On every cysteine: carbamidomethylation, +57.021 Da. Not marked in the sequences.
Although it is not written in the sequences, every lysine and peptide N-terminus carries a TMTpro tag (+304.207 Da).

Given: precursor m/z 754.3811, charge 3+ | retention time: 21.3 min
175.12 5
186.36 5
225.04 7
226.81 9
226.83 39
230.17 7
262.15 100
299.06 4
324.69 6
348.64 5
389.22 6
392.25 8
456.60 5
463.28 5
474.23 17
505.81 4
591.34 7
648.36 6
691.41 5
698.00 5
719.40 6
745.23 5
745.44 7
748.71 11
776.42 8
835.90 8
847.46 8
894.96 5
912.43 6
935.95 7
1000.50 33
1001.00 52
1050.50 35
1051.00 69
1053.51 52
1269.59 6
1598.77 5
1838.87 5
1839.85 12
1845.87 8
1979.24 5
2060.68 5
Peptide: SAQGAGAQQTQGGGQRPDSR, secure
Modifications: only the fixed ones; Formula: C83[13C]7H150N32[15N]2O34; Precursor error: -0.6 ppm; Bonds covered: 10 of 19; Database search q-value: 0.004; Protein match: ATP-dependent RNA helicase (rhlB, Q6MHS8); Position in protein: 463-482; Protein's organism: Bdellovibrio bacteriovorus
Labelled peaks:
175.12 5 y1
186.36 5 unassigned
225.04 7 unassigned
226.81 9 unassigned
226.83 39 unassigned
230.17 7 unassigned
262.15 100 y2
299.06 4 unassigned
324.69 6 unassigned
348.64 5 unassigned
389.22 6 unassigned
392.25 8 b1
456.60 5 unassigned
463.28 5 b2
474.23 17 y4
505.81 4 unassigned
591.34 7 b3
648.36 6 b4
691.41 5 a5
698.00 5 unassigned
719.40 6 b5
745.23 5 unassigned
745.44 7 unassigned
748.71 11 parent-NH3+++
776.42 8 b6
835.90 8 y17++
847.46 8 b7
894.96 5 unassigned
912.43 6 y9-NH3
935.95 7 unassigned
1000.50 33 b18++
1001.00 52 b18++ isotope
1050.50 35 unassigned
1051.00 69 unassigned
1053.51 52 unassigned
1269.59 6 y12-NH3
1598.77 5 unassigned
1838.87 5 unassigned
1839.85 12 unassigned
1845.87 8 unassigned
1979.24 5 unassigned
2060.68 5 unassigned

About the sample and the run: The protease used was trypsin. The instrument in this experiment was Orbitrap Fusion Lumos.